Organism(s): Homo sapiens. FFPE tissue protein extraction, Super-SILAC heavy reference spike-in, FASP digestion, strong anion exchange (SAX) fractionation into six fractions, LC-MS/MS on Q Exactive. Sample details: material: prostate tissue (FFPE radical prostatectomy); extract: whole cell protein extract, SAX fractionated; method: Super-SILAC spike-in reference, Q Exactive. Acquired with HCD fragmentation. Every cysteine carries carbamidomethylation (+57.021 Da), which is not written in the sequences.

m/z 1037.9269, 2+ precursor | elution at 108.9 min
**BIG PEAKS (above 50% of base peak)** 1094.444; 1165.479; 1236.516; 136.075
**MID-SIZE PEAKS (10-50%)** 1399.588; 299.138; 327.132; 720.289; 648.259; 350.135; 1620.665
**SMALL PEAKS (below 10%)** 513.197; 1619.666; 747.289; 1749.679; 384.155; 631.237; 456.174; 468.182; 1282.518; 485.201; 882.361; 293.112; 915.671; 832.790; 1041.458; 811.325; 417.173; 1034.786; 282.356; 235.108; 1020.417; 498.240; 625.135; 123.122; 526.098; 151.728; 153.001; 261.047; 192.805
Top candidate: YYEGYYAAGPGYGGRNDSD
Reliability: 90%
Chemical formula: C92H119N23O33; Theoretical neutral mass: 2073.8341 Da; Error: +2.5 ppm; Matched intensity: 78%; Bond coverage: 8 of 18
Peak annotations:
- y7, 720.29
- y11, 1094.44
- y12, 1165.48
- y13, 1236.52
- y14, 1399.59
- y16, 1619.67
- b2, 327.13
- b3, 456.17
- b4, 513.20
- b9-H2O, 1020.42
- a2, 299.14
- a4, 485.20
- int YA, 235.11
- int YE, 293.11
- int YEG, 350.14
- int GYY, 384.16
- Imm-Y, 136.08
- y16 13C, 1620.67